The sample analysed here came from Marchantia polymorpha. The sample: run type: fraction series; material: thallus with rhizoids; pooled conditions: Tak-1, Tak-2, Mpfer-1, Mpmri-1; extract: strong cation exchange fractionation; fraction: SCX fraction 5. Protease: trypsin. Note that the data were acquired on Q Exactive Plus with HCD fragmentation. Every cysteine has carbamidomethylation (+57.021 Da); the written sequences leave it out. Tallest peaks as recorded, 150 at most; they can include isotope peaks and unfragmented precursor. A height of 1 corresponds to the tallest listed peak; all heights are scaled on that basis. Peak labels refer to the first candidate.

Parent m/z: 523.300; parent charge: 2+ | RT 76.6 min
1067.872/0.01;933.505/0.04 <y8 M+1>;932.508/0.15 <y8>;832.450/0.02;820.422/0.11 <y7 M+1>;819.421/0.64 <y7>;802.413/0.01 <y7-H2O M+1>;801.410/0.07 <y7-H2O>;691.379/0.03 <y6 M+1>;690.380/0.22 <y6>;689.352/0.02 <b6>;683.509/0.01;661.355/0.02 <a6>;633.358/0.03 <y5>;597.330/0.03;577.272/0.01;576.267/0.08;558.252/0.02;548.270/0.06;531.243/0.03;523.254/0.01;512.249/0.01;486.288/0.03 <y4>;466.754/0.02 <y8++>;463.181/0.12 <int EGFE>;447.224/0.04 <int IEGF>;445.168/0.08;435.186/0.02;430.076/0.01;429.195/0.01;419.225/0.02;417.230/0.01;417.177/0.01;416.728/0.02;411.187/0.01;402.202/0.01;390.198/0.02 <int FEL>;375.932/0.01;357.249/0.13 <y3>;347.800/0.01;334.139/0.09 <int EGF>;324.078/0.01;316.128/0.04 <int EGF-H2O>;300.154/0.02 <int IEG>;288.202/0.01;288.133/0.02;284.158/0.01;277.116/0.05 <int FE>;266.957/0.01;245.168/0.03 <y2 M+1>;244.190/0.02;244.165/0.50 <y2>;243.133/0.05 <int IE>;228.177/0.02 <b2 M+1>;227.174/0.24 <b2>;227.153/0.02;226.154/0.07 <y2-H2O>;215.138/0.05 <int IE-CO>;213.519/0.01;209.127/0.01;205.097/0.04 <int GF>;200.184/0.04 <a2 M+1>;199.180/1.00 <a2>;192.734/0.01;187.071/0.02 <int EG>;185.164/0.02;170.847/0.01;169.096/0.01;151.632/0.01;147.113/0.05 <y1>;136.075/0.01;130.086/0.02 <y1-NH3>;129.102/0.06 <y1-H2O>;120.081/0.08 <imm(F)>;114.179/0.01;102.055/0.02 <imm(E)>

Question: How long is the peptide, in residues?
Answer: Residue count: 9.

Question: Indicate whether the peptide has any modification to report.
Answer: No, there is none to report.

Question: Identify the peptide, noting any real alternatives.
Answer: IIEGFELPK (99%)

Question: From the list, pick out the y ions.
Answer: y1, y2, y3, y4, y5, y6, y7 and y8.